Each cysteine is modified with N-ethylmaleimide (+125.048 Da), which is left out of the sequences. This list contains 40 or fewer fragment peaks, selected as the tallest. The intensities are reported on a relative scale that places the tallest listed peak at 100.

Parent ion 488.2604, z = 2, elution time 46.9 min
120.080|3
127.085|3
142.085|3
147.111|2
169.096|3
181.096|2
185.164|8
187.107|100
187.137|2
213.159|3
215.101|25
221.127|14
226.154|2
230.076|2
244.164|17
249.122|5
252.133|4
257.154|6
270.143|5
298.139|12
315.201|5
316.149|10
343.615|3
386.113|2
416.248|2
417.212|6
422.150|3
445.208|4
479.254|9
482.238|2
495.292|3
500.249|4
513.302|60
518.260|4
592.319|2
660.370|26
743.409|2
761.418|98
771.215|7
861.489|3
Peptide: DVTFPTAPK
Match confidence: almost certain, 99%
Alternative assignments: none in contention
Modified residues: none; Calculated monoisotopic mass: 974.5073 Da; Precursor mass error: -1.1 ppm; Bond coverage: 7 of 8; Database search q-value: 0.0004; Measured neutral mass: 974.506 Da
Peak labels:
120.080|3 <imm. F>
127.085|3 <none>
142.085|3 <none>
147.111|2 <y1>
169.096|3 <internal AP>
181.096|2 <none>
185.164|8 <none>
187.107|100 <a2>
187.137|2 <none>
213.159|3 <none>
215.101|25 <b2>
221.127|14 <internal TF-CO>
226.154|2 <y2-H2O>
230.076|2 <none>
244.164|17 <y2>
249.122|5 <internal TF>
252.133|4 <internal PTA-H2O>
257.154|6 <y5(2+)>
270.143|5 <internal PTA>
298.139|12 <b3-H2O>
315.201|5 <y3>
316.149|10 <b3>
343.615|3 <none>
386.113|2 <none>
416.248|2 <y4>
417.212|6 <internal FPTA>
422.150|3 <none>
445.208|4 <b4-H2O>
479.254|9 <p-H2O(2+)>
482.238|2 <none>
495.292|3 <y5-H2O>
500.249|4 <none>
513.302|60 <y5>
518.260|4 <none>
592.319|2 <none>
660.370|26 <y6>
743.409|2 <y7-H2O>
761.418|98 <y7>
771.215|7 <none>
861.489|3 <none>

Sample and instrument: Species in the dataset: Yarrowia lipolytica and Rhodotorula toruloides. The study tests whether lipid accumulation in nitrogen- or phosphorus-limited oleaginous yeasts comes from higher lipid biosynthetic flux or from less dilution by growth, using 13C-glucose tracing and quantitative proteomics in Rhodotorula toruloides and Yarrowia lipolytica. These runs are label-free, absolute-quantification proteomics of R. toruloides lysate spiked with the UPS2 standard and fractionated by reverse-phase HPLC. The sample: strain: IFO0880; material: cells; method: label-free data-dependent acquisition, Orbitrap Fusion Lumos. Proteins were cut into peptides with trypsin. Fragmented by HCD.